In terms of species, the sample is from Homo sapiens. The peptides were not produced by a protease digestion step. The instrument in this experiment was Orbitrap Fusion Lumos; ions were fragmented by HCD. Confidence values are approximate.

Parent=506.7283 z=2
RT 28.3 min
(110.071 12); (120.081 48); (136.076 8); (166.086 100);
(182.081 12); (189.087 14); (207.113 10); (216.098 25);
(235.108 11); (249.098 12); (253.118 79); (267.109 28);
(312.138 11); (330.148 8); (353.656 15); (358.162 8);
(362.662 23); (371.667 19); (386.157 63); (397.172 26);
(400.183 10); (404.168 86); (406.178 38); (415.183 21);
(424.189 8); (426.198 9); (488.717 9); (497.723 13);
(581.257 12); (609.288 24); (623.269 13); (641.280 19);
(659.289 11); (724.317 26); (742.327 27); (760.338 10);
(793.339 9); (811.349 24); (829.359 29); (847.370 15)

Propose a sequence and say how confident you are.
EHHPGTTSF
Match confidence: very high
Competing matches: none

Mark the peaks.
110.07 = immonium H, 120.08 = immonium F, 166.09 = y1, 189.09 = internal TS, 235.11 = y2-H2O, 249.10 = b2-H2O, 253.12 = y2, 267.11 = b2, 330.15 = b6(2+), 371.67 = b7-H2O(2+), 386.16 = b3-H2O, 404.17 = b3, 415.18 = b8-H2O(2+), 424.19 = b8(2+), 497.72 = precursor-H2O(2+), 609.29 = y6, 641.28 = b6-H2O, 659.29 = b6, 742.33 = b7-H2O, 760.34 = b7, 829.36 = b8-H2O, 847.37 = b8